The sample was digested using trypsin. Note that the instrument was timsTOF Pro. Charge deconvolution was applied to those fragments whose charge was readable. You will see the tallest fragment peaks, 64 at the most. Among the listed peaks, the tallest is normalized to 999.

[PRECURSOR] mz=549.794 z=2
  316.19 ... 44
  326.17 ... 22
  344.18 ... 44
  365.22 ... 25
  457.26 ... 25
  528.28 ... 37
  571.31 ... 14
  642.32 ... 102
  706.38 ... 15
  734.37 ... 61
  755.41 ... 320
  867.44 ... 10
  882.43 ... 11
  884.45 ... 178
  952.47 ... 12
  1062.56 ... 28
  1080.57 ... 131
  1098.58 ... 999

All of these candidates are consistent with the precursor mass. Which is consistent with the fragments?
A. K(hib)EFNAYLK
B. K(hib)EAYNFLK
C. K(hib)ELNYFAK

Option C: K(hib)ELNYFAK. b and y ion matches: 4 for A, 4 for B and 10 for C.

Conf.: probable, 90%
Peak labels:
  316.19 a2
  326.17 b2-H2O
  344.18 b2
  365.22 y3
  457.26 b3
  528.28 y4
  571.31 b4
  642.32 y5
  706.38 a5
  734.37 b5
  755.41 y6
  884.45 y7
  952.47 b7
  1098.58 precursor